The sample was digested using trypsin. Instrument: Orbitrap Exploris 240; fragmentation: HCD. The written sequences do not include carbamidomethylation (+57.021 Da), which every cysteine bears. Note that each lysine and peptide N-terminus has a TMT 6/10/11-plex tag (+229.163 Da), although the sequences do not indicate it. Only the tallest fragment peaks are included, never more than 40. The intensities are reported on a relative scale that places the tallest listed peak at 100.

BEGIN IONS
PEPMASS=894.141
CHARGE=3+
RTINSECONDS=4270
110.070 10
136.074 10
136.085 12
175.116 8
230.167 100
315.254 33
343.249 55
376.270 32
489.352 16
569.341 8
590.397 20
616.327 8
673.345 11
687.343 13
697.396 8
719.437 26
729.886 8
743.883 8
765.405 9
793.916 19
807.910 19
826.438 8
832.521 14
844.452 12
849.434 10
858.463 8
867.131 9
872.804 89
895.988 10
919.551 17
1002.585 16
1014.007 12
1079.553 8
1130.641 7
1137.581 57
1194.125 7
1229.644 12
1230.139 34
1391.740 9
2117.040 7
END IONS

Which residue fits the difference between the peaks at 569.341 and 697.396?
Spacing 128.055 -> glutamine (Q), residue mass 128.059.

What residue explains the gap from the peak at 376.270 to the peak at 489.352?
They sit 113.082 apart, and that matches leucine or isoleucine (L/I) (residue mass 113.084).

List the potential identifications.
LPEQERNYNLQM[Oxidation]SLETLK
Confidence: 99%

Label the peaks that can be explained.
- cleaved tag, 230.17
- precursor-CH4SO^3+, 872.80
- b1, 343.25
- a1, 315.25
- y1, 376.27
- y4, 719.44
- y3, 590.40
- b11^2+, 807.91
- y6, 919.55
- y2, 489.35
- y7-CH4SO, 1002.59
- y5, 832.52
- b9^2+, 687.34
- Y immonium, 136.07
- b10^2+, 743.88
- b5, 826.44
- b7-NH3, 1079.55
- b4, 697.40
- b3, 569.34
- y8-CH4SO, 1130.64

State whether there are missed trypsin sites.
1, C-terminal to R6.

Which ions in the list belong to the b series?
b1, b3, b4, b5, b9, b10 and b11.

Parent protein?
Ryanodine receptor 2 (Ryr2, E9Q401), residues 924 to 941.

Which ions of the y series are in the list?
y1, y2, y3, y4, y5 and y6.